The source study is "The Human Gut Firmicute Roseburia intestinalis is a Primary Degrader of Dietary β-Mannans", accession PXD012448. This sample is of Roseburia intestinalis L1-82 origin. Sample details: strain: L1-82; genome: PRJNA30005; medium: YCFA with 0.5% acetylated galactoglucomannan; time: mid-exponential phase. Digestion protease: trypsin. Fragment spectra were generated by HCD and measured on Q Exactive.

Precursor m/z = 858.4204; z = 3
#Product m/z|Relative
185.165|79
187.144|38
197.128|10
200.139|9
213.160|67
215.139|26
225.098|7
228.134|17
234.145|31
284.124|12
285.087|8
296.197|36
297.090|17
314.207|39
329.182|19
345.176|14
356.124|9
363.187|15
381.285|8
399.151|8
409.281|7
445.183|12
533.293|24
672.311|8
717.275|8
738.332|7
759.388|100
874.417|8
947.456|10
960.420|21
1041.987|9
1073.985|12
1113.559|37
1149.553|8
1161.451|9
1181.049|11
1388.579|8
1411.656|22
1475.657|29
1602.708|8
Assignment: VLTLNLGYSHPVEM[+15.9949]EDPEGLESK
Match confidence: 90%
Other candidates: none
PTMs: oxidation on M14
Elemental formula: C112H177N27O40S
Precursor error: +1.0 ppm
Matched intensity: 85%
Protein: Large ribosomal subunit protein uL6 (rplF, A0AAQ2UDQ9)
Location: 103-125
Taxon: Roseburia intestinalis
Precursor neutral mass: 2572.239 Da
Peak annotations: y2 = 234.145, y3 = 363.187, y5 = 533.293, y7 = 759.388, y8 = 874.417, y13 = 1475.657, y13^2+ = 738.332, y17^2+ = 960.420, y19^2+ = 1073.985, y21^2+ = 1181.049, b2 = 213.160, b3 = 314.207, y3-18 = 345.176, y13-64 = 1411.656, y19-64^2+ = 1041.987, b3-18 = 296.197, b4-18 = 409.281, b17-18^2+ = 947.456, a2 = 185.165, internal-LT-28 = 187.144, internal-PV = 197.128, internal-LN-28 = 200.139, internal-LT = 215.139, internal-SH = 225.098, internal-LN = 228.134, internal-PEG = 284.124, internal-TLN = 329.182, internal-DPEG = 399.151, internal-GYSH = 445.183, internal-PVEM[+15.9949]ED = 717.275